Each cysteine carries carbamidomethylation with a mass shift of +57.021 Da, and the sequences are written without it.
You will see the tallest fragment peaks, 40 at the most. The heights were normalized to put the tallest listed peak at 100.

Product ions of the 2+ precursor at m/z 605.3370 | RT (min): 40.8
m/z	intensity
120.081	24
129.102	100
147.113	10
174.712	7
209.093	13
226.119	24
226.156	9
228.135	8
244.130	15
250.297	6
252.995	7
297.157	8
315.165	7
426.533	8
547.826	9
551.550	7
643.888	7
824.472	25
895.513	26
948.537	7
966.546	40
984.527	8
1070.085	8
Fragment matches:
y1: 147.113
y7: 824.472
y8: 895.513
y9: 966.546
y10++: 547.826
b2: 244.130
b3: 315.165
y1-H2O: 129.102
y9-H2O: 948.537
b2-H2O: 226.119
b3-H2O: 297.157
immonium F: 120.081
What it could be:
1) DKAAFMGTLKK (prob. 99%)
PTMs: none
Chemical formula: C54H92N14O15S
Calculated mass: 1208.6587 Da
Explained intensity: 77%
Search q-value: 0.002
Taxon: Trichoplusia ni
Observed mass: 1208.659 Da

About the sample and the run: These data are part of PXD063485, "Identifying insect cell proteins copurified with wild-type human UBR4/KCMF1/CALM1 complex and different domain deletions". The material is from Trichoplusia ni. The sample: strain: High Five cells; material: purified recombinant human UBR4/KCMF1/CALM1 complex with copurified insect proteins; extract: HisTrap affinity and size-exclusion purification. Digest: Asp-N. The spectra come from Orbitrap Exploris 480, and fragmentation was by HCD.